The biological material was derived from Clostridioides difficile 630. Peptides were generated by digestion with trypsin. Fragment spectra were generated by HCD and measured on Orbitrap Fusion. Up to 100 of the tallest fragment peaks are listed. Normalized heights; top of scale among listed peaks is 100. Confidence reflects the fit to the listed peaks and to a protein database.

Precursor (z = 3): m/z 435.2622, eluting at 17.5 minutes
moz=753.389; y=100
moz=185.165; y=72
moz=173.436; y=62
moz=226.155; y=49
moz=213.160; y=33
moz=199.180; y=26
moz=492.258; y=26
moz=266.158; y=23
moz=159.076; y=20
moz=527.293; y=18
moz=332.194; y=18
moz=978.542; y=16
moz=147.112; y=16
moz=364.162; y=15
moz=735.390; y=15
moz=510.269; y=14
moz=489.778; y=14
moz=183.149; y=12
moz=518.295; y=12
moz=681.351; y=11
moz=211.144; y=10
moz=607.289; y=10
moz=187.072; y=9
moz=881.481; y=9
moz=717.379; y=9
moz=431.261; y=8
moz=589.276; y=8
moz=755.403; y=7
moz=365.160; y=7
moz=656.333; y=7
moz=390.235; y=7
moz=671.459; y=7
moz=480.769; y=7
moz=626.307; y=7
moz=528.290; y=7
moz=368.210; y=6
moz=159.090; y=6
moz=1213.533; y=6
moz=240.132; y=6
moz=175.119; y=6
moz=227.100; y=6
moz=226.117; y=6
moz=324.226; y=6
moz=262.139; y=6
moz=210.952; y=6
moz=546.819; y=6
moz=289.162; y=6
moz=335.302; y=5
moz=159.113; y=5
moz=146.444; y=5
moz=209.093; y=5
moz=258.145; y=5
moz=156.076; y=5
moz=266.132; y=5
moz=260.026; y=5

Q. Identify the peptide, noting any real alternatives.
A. VLLPKPEHKN[+0.9840]K
Confidence: very high, 99%
Other possibilities: n/a

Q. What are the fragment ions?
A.
mz,ion
147.112,y1
183.149,internal LP-CO
185.165,a2
211.144,internal LP
213.160,b2
226.155,internal PK
262.139,y2
324.226,internal LLP
364.162,internal PEH
390.235,y3
480.769,y8-H2O++
489.778,y8++
492.258,internal KPEH
510.269,y4-NH3
527.293,y4
656.333,y5
753.389,y6
881.481,y7
978.542,y8